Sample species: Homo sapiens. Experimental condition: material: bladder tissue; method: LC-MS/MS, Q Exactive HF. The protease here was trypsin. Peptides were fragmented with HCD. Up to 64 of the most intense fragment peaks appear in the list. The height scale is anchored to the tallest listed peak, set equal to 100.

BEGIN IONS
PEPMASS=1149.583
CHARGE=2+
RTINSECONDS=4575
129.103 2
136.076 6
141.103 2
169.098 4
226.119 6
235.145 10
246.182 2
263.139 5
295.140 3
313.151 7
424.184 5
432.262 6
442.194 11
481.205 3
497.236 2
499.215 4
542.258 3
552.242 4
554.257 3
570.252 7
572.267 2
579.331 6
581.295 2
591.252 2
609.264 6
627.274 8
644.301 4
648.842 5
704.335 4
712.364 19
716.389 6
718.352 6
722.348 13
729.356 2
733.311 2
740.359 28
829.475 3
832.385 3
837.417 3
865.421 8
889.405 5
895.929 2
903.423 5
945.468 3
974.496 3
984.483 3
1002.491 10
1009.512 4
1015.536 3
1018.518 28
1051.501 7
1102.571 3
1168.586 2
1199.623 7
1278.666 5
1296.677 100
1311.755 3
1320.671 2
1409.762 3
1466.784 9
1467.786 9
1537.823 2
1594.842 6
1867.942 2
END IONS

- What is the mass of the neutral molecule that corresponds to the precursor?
  The neutral mass is 2297.151 Da, from (m/z − 1.00728) × 2.

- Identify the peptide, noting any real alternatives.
  1. YVPAGSEGAGLPPSGELHFWVK (confidence 0.99)

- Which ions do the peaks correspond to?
  y1-H2O 129.103, Y immonium 136.076, PA-CO internal 141.103, PA internal 169.098, PAG internal 226.119, a2 235.145, y2 246.182, b2 263.139, PAGS internal 313.151, y3 432.262, PAGSE internal 442.194, PAGSEG internal 499.215, y4 579.331, PPSGEL internal 581.295, y11++ 648.842, y5 716.389, y6 829.475, b9 832.385, b10 889.405, a11 974.496, b11-H2O 984.483, b11 1002.491, y20-H2O++ 1009.512, y8 1015.536, y20++ 1018.518, y9 1102.571, y10 1199.623, y11-H2O 1278.666, y11 1296.677, y12 1409.762, y13 1466.784, y13 iso1 1467.786, y14 1537.823, y15 1594.842, y18 1867.942

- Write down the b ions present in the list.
  b2, b9, b10 and b11.

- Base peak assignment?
  The annotation at m/z 1296.677 is y11, which stands for the last 11 residues (PPSGELHFWVK), charge 1+.